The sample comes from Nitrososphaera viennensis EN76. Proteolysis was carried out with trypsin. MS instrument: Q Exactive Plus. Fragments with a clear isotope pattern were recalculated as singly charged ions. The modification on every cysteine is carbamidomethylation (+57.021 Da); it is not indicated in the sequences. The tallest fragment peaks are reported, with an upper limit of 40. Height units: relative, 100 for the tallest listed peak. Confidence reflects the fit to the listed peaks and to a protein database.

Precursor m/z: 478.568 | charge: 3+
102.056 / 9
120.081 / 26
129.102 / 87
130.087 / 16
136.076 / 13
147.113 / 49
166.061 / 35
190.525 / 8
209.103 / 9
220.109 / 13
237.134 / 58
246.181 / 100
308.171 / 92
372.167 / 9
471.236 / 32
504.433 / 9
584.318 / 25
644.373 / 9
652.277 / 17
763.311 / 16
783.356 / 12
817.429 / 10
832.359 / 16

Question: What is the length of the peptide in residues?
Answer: It has 12 residues.

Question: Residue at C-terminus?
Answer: Lysine (K)

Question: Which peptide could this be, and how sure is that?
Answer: VHAYLPTCMDVK
ID confidence: 99%

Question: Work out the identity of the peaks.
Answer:
y(1)+ 147.113
y(2)+ 246.181
y(5)+ 652.277
b(2)+ 237.134
b(3)+ 308.171
b(4)+ 471.236
b(5)+ 584.318
y(1)-H2O+ 129.102
y(1)-NH3+ 130.087
HA internal 209.103
HAY internal 372.167
imm Y 136.076

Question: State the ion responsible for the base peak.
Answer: m/z 246.181: y(2)+, the last 2 residues (VK), charge 1+.